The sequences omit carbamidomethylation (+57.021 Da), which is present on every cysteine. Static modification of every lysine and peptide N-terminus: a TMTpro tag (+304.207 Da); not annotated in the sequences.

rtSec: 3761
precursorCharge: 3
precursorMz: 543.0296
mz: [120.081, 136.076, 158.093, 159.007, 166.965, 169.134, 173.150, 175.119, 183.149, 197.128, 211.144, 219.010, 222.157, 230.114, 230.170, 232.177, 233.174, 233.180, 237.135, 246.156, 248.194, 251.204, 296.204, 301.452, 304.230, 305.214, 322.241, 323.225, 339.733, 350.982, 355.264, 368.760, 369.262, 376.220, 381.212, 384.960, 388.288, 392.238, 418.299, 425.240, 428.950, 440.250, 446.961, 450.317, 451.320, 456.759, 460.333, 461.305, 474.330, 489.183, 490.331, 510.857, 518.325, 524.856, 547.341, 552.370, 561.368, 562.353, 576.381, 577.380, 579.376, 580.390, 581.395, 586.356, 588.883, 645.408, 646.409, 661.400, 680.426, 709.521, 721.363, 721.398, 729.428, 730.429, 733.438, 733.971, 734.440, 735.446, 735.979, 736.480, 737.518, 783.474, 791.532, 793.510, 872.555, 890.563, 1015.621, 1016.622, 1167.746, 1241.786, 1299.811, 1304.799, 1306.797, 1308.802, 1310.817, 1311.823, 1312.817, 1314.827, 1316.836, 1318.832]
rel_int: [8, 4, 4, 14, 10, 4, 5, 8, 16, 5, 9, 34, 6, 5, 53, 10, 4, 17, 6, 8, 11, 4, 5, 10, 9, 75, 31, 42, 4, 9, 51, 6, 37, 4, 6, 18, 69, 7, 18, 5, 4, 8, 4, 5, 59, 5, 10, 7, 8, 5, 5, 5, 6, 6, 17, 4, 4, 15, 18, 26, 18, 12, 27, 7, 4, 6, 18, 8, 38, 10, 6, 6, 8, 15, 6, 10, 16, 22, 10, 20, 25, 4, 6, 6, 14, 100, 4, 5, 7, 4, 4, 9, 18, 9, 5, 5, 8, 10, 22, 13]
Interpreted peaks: {"int. SAA": 230.114, "cleaved tag": 305.214, "b1^2+": 369.262, "int. PLSAA": 440.250, "y1": 451.320, "b3^2+": 474.330, "b6^2+": 588.883, "y4": 680.426, "a1": 709.521, "b1": 737.518, "y5": 793.510, "y6-H2O": 872.555, "y6": 890.563}
Sequence: KPLSAAK
ID confidence: more likely than not, 80%
Not ruled out: another sequence or form, less likely, 20%

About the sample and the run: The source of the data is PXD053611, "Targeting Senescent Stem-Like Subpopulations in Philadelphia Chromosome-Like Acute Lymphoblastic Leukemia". Origin (species): Mus musculus. Experimental condition: run type: fraction series; material: leukemia cells from xenograft; health: CRLF2-rearranged Ph-like B-cell acute lymphoblastic leukemia; treatment: ruxolitinib in vivo; extract: TiO2 phosphopeptide enrichment; mixed channels: ruxolitinib 0, 3, 7, 28, 56 days in two xenograft models; fraction: 18. Proteolytic enzyme: trypsin. The mass spectrometer used was Q Exactive HF, with HCD as the fragmentation method.